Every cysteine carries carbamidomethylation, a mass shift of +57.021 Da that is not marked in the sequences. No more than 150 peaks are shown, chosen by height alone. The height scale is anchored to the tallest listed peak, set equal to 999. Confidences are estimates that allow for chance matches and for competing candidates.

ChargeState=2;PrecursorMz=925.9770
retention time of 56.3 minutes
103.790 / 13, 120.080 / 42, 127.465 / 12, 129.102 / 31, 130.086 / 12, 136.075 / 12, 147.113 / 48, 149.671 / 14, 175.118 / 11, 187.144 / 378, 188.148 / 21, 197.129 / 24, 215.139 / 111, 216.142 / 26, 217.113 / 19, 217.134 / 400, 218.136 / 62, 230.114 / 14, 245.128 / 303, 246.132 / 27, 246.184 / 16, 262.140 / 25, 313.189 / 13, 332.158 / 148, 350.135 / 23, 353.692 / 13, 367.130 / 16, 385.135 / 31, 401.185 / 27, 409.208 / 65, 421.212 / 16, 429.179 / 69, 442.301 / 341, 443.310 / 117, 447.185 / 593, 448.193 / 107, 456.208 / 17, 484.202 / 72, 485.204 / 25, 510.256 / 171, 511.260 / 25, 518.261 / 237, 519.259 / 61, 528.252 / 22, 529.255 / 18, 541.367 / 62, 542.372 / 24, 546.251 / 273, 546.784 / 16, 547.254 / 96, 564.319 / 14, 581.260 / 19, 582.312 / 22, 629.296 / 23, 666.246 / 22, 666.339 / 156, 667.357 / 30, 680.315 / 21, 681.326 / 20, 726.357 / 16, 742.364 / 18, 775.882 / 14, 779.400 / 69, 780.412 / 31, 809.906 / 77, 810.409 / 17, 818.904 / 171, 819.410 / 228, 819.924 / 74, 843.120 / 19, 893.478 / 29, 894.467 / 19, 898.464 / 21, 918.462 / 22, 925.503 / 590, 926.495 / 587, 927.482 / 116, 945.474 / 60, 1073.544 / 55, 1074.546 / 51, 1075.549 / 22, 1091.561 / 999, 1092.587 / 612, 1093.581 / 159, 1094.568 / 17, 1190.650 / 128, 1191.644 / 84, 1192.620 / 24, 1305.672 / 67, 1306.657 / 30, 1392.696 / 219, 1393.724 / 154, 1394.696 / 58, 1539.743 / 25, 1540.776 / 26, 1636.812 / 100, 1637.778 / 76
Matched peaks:
- 120.08: imm. F
- 129.10: y1-H2O
- 130.09: y1-NH3
- 147.11: y1
- 187.14: a2
- 188.15: a2 M+1
- 197.13: b2-H2O
- 215.14: b2
- 216.14: b2 M+1
- 262.14: y2
- 332.16: internal-PFS
- 350.14: internal-FSD
- 409.21: y3
- 447.19: internal-PFSD
- 448.19: internal-PFSD M+1
- 510.26: y4
- 511.26: y4 M+1
- 666.34: y6
- 742.36: b7-H2O
- 809.91: y15-H2O^2
- 810.41: y15-H2O^2 M+1
- 818.90: y15^2
- 819.41: y15^2 M+1
- 893.48: y8
- 1073.54: y10-H2O
- 1074.55: y10-H2O M+1
- 1075.55: y10-H2O M+2
- 1091.56: y10
- 1190.65: y11
- 1191.64: y11 M+1
- 1305.67: y12
- 1392.70: y13
- 1539.74: y14
- 1636.81: y15
Peptide call: TIPFSDVPTNLGVTFDK - confident
PTMs: none; Precursor error: -3.6 ppm; Source protein: Uncharacterized protein YwhL (ywhL, P71004); Position in protein: 189-205; Protein's organism: Bacillus subtilis; Order not shown by the fragments: T1-I2, P8-T9, N10-L11, G12-V13

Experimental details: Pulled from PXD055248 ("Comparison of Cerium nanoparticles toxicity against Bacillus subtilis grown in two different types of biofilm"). The material is from Bacillus subtilis. Protein digestion was performed with trypsin. Measured on Q Exactive.